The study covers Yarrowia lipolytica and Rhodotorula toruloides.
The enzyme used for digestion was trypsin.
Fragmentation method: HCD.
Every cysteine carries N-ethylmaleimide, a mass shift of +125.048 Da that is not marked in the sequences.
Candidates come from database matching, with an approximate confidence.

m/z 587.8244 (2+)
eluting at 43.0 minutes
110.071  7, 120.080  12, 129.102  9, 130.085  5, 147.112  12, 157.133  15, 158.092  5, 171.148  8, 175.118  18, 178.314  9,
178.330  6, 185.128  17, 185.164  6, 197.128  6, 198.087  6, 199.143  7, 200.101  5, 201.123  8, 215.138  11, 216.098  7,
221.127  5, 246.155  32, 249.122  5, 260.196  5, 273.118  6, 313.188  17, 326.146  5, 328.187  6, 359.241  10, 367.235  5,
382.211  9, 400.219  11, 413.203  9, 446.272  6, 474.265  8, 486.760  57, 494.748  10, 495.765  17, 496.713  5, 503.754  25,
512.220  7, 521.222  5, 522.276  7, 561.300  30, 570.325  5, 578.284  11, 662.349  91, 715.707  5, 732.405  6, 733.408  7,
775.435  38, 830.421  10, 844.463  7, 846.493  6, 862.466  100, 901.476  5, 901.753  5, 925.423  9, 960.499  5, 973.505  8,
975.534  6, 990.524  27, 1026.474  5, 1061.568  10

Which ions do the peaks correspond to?
157.133	a2+
158.092	y1-NH3+
175.118	y1+
185.128	b2+
197.128	int(IT-H2O)
198.087	int(QS-H2O)
200.101	int(AQ)
201.123	int(SI)
215.138	int(IT)
216.098	int(QS)
313.188	b3+
359.241	y3+
382.211	b4-H2O+
400.219	b4+
474.265	y4+
486.760	y9-H2O++
495.765	y9++
522.276	y10-H2O++
561.300	y5+
662.349	y6+
775.435	y7+
844.463	y8-H2O+
862.466	y8+
973.505	y9-NH3+
990.524	y9+
1061.568	y10+

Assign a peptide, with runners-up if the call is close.
LAQSITSDALR
Estimated probability: 0.99

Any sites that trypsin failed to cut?
Zero missed sites.

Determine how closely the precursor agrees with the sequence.
The calculated value is m/z 587.8250, and the resulting error is -0.9 ppm.

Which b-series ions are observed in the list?
b2, b3 and b4.

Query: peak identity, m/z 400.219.
That's b4+ at m/z 400.219, in other words the first 4 residues (LAQS), charge 1+.